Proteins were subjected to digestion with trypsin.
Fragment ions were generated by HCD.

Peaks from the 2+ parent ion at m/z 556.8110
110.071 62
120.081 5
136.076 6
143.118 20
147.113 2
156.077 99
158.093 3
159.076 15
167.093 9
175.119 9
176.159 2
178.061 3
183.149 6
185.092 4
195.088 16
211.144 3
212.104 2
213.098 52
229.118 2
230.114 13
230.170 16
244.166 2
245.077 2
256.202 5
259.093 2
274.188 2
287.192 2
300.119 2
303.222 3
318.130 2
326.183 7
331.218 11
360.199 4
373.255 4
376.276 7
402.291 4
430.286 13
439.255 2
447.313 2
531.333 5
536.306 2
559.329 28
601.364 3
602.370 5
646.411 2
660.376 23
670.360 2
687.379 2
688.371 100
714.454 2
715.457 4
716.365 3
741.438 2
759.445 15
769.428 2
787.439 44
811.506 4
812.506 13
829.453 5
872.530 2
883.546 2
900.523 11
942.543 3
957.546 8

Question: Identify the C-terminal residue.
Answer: Histidine (H).

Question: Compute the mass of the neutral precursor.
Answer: Take the m/z, subtract 1.00728, multiply what remains by 2, and you get 1111.607 Da.

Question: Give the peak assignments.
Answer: 110.071 -> Imm-H, 156.077 -> y1, 195.088 -> y2-H2O, 213.098 -> y2, 229.118 -> int. VE, 230.170 -> intact tag, 259.093 -> int. EE, 303.222 -> a1, 326.183 -> y3, 331.218 -> b1, 402.291 -> a2, 430.286 -> b2, 531.333 -> a3, 559.329 -> b3, 660.376 -> a4, 670.360 -> b4-H2O, 688.371 -> b4, 759.445 -> a5, 769.428 -> b5-H2O, 787.439 -> b5, 872.530 -> a6, 900.523 -> b6, 957.546 -> b7

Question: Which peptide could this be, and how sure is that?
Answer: [+229.1629]-TVEEVLGH
Estimated probability: 99%

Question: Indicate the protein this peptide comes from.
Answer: Sarcoplasmic/endoplasmic reticulum calcium ATPase 2 (ATP2A2, P16615), residues 8 to 15.

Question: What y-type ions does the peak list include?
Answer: y1, y2 and y3.